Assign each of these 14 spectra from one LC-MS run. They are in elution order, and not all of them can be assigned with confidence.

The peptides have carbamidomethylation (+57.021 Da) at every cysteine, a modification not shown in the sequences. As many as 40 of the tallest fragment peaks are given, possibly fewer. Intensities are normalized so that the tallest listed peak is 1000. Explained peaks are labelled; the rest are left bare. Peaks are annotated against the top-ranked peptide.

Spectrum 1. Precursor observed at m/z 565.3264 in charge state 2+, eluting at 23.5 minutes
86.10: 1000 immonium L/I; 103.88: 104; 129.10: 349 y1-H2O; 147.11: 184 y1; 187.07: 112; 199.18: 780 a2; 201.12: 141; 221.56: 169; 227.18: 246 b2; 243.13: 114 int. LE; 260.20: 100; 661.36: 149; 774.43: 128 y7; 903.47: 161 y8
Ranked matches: {"LLELADEAKK": 0.90}
Monoisotopic mass: 1128.6390 Da
Backbone bonds with an ion: 3 of 9
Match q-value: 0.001

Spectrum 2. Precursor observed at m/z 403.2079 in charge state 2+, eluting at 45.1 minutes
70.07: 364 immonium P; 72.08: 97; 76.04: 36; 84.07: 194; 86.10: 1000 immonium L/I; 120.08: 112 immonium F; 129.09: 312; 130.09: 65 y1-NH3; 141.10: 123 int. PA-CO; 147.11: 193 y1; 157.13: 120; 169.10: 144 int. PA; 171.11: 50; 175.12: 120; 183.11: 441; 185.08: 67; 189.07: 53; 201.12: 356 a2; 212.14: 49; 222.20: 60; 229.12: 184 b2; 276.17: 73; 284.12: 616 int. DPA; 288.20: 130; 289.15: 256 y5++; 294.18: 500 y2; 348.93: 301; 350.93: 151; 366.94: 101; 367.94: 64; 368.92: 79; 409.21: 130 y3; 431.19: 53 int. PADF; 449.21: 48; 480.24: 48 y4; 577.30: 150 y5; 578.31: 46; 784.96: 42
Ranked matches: {"LDPADFK": 0.99}
Monoisotopic mass: 804.4018 Da
Backbone bonds with an ion: 5 of 6
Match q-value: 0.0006

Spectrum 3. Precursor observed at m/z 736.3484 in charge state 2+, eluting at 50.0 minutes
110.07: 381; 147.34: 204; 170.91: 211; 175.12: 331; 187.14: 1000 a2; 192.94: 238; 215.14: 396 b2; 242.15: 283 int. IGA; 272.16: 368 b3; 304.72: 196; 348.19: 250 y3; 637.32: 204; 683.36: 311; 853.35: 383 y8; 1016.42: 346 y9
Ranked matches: {"TIGALYSSSEDNSK": 0.90}
Monoisotopic mass: 1470.6838 Da
Backbone bonds with an ion: 5 of 13
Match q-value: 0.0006

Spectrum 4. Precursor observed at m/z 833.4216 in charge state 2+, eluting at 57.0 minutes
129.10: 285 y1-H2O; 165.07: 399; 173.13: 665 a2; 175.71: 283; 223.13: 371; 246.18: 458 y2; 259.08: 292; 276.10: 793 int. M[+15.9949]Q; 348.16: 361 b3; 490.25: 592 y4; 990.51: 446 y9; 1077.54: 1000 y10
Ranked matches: {"TVM[+15.9949]QLSGTQTIEDVK": 0.90}
Monoisotopic mass: 1664.8291 Da
Backbone bonds with an ion: 5 of 14
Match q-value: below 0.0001

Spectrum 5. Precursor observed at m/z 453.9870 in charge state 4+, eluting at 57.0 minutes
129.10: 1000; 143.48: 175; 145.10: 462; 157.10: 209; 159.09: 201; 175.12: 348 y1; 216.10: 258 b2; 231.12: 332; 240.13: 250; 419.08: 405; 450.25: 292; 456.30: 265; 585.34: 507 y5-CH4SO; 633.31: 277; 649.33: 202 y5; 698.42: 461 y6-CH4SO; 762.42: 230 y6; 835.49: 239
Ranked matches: {"SQGVEIGDKHIEVM[+15.9949]VR": 0.90}
Monoisotopic mass: 1811.9200 Da
Backbone bonds with an ion: 4 of 15
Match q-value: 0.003

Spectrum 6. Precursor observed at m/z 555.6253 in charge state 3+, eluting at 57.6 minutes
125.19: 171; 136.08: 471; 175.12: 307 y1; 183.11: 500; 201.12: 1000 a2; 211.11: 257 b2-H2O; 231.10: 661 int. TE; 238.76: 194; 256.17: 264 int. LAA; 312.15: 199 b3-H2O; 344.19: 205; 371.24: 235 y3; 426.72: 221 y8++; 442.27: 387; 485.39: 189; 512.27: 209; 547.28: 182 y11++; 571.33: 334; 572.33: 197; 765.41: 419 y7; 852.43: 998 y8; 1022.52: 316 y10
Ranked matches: {"EVTELAAVSGHEAPVR": 0.90}
Monoisotopic mass: 1663.8529 Da
Backbone bonds with an ion: 6 of 15
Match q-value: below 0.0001

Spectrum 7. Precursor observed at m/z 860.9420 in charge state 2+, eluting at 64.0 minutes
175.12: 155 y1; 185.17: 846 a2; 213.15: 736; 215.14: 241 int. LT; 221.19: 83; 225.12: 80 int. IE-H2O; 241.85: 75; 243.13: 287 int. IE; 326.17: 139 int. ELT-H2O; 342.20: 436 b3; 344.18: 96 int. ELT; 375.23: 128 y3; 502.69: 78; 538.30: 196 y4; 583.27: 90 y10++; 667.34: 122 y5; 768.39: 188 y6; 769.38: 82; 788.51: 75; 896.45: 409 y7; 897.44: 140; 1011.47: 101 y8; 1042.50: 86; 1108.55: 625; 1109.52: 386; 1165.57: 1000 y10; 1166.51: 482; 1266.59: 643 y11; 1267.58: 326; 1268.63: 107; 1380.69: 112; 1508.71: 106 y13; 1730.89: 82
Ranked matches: {"VIELTGPDQTEYTVR": 0.99}
Monoisotopic mass: 1719.8679 Da
Backbone bonds with an ion: 11 of 14
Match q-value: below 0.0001

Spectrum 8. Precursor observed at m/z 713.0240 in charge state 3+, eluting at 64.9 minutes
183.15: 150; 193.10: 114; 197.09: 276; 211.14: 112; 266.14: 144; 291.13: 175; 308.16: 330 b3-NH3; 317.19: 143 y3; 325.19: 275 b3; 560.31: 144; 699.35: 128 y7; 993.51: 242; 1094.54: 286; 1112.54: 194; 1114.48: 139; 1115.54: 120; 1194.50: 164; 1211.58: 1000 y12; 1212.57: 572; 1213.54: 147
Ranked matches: {"NPIVFAFHPSAQESSAHAAR": 0.60}

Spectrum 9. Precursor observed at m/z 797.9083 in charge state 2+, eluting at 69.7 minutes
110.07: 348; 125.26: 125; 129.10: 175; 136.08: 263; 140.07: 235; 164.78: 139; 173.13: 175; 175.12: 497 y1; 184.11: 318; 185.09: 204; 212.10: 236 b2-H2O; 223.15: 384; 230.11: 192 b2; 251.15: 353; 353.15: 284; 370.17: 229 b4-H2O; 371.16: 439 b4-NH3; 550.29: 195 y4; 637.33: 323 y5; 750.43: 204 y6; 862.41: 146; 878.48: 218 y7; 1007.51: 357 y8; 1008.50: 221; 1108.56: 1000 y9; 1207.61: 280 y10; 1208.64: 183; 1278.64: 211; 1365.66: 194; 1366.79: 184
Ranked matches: {"QTSAVTEQISLFDR": 0.99}
Monoisotopic mass: 1593.7999 Da
Backbone bonds with an ion: 9 of 13
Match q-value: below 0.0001

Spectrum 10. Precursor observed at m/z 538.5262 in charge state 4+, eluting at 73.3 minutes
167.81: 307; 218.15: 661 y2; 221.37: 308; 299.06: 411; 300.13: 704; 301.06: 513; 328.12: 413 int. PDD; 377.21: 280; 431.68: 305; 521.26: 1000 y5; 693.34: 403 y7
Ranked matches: {"KVEKPDDLVSAFETASSEAK": 0.60}

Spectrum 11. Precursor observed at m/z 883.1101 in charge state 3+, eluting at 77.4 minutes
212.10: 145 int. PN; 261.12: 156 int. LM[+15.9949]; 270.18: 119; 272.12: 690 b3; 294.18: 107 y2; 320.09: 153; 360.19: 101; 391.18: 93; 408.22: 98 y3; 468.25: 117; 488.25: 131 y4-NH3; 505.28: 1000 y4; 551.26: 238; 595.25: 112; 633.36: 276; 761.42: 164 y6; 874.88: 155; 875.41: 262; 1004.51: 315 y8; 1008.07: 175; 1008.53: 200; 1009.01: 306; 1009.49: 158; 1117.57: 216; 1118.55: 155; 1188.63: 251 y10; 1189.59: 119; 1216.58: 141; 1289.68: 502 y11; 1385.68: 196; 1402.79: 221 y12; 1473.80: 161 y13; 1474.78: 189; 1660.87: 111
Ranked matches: {"GDVLM[+15.9949]TPNGSWAITAINEQKPNFK": 0.90}
Monoisotopic mass: 2646.3112 Da
Backbone bonds with an ion: 10 of 23
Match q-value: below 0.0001

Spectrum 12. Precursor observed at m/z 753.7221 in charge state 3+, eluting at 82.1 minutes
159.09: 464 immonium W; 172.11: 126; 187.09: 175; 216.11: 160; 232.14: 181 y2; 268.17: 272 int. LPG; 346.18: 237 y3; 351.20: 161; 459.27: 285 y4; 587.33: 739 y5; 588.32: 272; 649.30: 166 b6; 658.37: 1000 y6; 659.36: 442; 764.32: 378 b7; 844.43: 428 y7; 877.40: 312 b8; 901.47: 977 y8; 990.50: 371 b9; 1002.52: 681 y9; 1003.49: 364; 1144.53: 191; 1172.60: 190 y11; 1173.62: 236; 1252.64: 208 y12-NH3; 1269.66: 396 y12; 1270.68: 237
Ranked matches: {"DKYGANDILPGLTGWAQINGR": 0.99}
Monoisotopic mass: 2258.1444 Da
Backbone bonds with an ion: 13 of 20
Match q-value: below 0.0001

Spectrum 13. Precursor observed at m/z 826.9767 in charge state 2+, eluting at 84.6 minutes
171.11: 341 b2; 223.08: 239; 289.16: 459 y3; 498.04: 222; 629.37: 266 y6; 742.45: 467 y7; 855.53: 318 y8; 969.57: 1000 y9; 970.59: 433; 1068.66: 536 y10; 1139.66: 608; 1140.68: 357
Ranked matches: {"VAAGSQAVNIINLLGGR": 0.90}
Monoisotopic mass: 1651.9370 Da
Backbone bonds with an ion: 7 of 16
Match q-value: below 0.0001

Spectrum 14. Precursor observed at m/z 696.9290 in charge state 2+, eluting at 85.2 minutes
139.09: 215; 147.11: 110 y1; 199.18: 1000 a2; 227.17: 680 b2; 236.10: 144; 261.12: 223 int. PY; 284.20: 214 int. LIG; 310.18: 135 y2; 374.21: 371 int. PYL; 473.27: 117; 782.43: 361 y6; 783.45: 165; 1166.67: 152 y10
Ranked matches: {"ILIGLTPYLVYK": 0.90}
Monoisotopic mass: 1391.8428 Da
Backbone bonds with an ion: 4 of 11
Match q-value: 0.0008

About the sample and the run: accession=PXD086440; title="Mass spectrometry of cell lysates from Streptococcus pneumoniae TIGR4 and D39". Organisms in this study: Streptococcus pneumoniae TIGR4 and Streptococcus pneumoniae D39. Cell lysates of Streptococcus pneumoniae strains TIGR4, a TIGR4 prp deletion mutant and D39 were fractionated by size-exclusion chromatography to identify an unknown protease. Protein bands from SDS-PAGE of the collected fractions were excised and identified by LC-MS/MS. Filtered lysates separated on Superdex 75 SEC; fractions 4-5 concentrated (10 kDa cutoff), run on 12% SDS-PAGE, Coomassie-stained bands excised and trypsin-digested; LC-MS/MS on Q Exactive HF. Sample details: strain: TIGR4; genotype: wild type; material: cell lysate; extract: size-exclusion fractions 4-5, >10 kDa, SDS-PAGE band. Protease: trypsin. What were the spectra measured on? Q Exactive HF.